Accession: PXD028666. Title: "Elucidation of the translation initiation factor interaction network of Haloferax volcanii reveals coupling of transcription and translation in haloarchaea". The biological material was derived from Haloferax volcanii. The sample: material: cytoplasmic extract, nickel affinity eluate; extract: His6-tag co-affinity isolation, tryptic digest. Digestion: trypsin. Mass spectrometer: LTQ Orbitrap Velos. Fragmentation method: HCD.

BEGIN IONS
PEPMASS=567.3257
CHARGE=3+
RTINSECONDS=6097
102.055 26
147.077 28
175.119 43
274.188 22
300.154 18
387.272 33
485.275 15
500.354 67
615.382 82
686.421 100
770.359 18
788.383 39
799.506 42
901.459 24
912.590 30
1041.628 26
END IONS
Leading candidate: SSELNKELLADLIVR, very strong
PTMs: none
Elemental formula: C74H130N20O25
Error: +2.2 ppm
Cleavages seen: 9 of 14
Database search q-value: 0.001
Protein: Thermosome subunit 2 (cct2, O30560)
Protein positions: 168-182
Species: Haloferax volcanii
Precursor neutral mass: 1698.955 Da
Order not shown by the fragments: S1-K6
Peaks accounted for: y1 at 175.119 | y2 at 274.188 | y3 at 387.272 | y4 at 500.354 | y5 at 615.382 | y6 at 686.421 | y7 at 799.506 | y8 at 912.590 | y9 at 1041.628 | b7 at 788.383 | b8 at 901.459 | b7-H2O at 770.359 | a2 at 147.077 | int(LAD) at 300.154 | int(ELNK) at 485.275 | imm(E) at 102.055